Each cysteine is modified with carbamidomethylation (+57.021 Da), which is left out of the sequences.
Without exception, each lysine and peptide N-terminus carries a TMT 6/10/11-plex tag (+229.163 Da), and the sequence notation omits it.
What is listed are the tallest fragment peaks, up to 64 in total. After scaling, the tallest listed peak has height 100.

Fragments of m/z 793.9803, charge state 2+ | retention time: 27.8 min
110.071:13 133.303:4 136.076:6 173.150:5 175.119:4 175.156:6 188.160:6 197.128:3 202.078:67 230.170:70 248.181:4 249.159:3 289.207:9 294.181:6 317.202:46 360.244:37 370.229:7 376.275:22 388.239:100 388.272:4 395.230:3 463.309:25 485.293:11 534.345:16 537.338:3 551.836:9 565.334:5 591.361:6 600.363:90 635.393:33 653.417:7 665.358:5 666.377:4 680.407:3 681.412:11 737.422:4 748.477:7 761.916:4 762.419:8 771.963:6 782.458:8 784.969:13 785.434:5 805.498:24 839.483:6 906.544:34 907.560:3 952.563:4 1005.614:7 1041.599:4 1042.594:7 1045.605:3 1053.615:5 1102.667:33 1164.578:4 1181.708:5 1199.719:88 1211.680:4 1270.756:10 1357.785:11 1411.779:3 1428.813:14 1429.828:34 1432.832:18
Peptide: SAPPVTGLTASK
Chance of being right: 99%
Chemical formula: C65[13C]8H125N15[15N]2O21
Calculated mass: 1585.9445 Da
Precursor mass error: +1.0 ppm
Bond coverage: 11 of 11
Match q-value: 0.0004
Observed mass: 1585.946 Da
Cleavage: one end was not made by the enzyme
Order taken from the database: none
Interpreted peaks: 376.275 = y1 | 463.309 = y2 | 534.345 = y3 | 635.393 = y4 | 748.477 = y5 | 805.498 = y6 | 906.544 = y7 | 1005.614 = y8 | 1102.667 = y9 | 551.836 = y9++ | 1199.719 = y10 | 600.363 = y10++ | 1270.756 = y11 | 317.202 = b1 | 388.239 = b2 | 485.293 = b3 | 681.412 = b5 | 782.458 = b6 | 839.483 = b7 | 952.563 = b8 | 1053.615 = b9 | 1211.680 = b11 | 1181.708 = y10-H2O | 591.361 = y10-H2O++ | 370.229 = b2-H2O | 289.207 = a1 | 360.244 = a2 | 653.417 = a5 | 784.969 = prec-H2O++ | 197.128 = int(PV) | 294.181 = int(PPV) | 395.230 = int(PPVT) | 565.334 = int(PPVTGL) | 230.170 = intact tag

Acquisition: This sample is of Chryseobacterium sp. P567 origin. Recorded for this sample: strain: WX1; material: cells; time: 24 h; medium: doxycycline degradation medium. Digest: trypsin. Mass spectrometer Orbitrap Exploris 480, fragmentation HCD.